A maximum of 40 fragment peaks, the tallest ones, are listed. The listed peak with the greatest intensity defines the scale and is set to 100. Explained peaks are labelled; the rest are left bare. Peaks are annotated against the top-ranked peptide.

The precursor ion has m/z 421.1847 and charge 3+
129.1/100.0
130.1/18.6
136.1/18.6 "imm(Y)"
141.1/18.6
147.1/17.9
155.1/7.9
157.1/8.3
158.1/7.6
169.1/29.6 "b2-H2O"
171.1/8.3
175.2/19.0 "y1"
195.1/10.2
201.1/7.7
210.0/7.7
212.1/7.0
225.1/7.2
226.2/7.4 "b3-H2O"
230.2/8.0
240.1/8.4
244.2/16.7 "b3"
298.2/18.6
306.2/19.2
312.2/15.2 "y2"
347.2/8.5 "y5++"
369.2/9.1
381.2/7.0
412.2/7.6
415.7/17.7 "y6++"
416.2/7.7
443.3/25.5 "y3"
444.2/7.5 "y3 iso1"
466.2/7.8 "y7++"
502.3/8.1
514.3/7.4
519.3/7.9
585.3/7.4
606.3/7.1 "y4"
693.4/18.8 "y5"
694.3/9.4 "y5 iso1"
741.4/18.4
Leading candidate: EGGSTHSYMHR
Confidence: 99%
Modified residues: none
Chemical formula: C51H76N18O18S
Theoretical neutral mass: 1260.5306 Da
Bonds covered: 8 of 10
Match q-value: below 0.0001
Source protein: C2H2-type domain-containing protein (Nmar_0632, A9A399)
Residues: 35-45
Precursor neutral mass: 1260.532 Da
Order not fixed by the main ion series: E1-G3

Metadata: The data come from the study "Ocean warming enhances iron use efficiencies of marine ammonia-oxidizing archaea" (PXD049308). Biological source: Nitrosopumilus maritimus SCM1. The sample: strain: SCM1; material: whole cells; medium: trace metal clean medium with 1 mM ammonia. Enzymatic digestion was performed using trypsin. Instrument | Orbitrap Fusion. Fragment tolerance: 0.5 m/z.